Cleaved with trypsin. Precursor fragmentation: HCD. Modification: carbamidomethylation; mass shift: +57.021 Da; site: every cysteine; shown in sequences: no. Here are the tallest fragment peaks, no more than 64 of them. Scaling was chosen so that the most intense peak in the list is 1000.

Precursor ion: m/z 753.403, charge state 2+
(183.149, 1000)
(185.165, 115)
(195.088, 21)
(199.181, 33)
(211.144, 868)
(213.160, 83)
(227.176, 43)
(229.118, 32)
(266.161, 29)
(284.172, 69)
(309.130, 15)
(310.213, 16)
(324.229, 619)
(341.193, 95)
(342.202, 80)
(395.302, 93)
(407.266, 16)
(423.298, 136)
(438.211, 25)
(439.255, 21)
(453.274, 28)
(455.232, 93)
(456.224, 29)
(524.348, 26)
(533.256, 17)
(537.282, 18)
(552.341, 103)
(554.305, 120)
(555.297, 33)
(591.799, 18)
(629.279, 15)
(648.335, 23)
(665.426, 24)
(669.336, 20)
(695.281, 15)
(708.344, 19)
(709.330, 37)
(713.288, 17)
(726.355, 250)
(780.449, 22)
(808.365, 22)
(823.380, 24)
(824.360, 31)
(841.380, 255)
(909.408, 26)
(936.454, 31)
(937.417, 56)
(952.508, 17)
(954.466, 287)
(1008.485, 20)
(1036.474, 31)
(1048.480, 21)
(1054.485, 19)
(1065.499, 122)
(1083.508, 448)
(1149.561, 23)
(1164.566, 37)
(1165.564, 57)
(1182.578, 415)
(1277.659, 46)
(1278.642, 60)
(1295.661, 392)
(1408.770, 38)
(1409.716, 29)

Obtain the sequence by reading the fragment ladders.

A neutral mass of 1504.791 Da follows from the precursor at m/z 753.403 with charge 2+.

The y series is read from the C-terminus and starts from water plus a proton (19.018):
y2 284.172: +265.154 = tentatively H + K, order unknown
y3 341.193: +57.021 = G
y4 455.232: +114.039 = N
y5 554.305: +99.073 = V
y6 669.336: +115.031 = D
y7 726.355: +57.019 = G
y8 841.380: +115.025 = D
y9 954.466: +113.086 = L/I
y10 1083.508: +129.042 = E
y11 1182.578: +99.070 = V
y12 1295.661: +113.083 = L/I
Step from the final y ion to the whole peptide (MH+): 210.14 = tentatively L/I + P, order unknown

b-ion ladder, read starting at the N-terminus, from a single proton (1.007):
b2 211.144: +210.137 = tentatively L/I + P, order unknown
b3 324.229: +113.085 = L/I
b4 423.298: +99.069 = V
b5 552.341: +129.043 = E
b6 665.426: +113.085 = L/I
b7 780.449: +115.023 = D
b9 952.508: +172.059 = tentatively D + G, order unknown

Putting the steps together: [210.137 Da]LVELDGDVNG[265.154 Da]. This is not a full sequence. Mass does not tell L from I, so L stands for either.

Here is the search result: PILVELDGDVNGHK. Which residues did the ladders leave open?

Gap 210.137 -> PI (210.137)
Gap 265.154 -> HK (265.154)
The peptide's calculated mass is 1504.789 Da.

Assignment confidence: 99%
What each peak is:
mz,ion
183.149,a2
211.144,b2
324.229,b3
1083.508,y10
1182.578,y11
1295.661,y12
954.466,y9
841.380,y8
726.355,y7
423.298,b4
1065.499,y10-H2O
554.305,y5
185.165,internal LV-CO
552.341,b5
341.193,y3
395.302,a4
455.232,y4
213.160,internal LV
342.202,internal LVE
284.172,y2
1278.642,y12-NH3
1277.659,y12-H2O
227.176,internal IL
709.330,y7-NH3
1164.566,y11-H2O
199.181,internal IL-CO
229.118,internal VE
824.360,y8-NH3
936.454,y9-H2O
266.161,y2-H2O
524.348,a5
438.211,y4-NH3
665.426,b6
648.335,y12++
780.449,b7
195.088,internal GH
669.336,y6
708.344,y7-H2O
537.282,y5-NH3
533.256,y10-H2O++
952.508,b9
309.130,internal NGH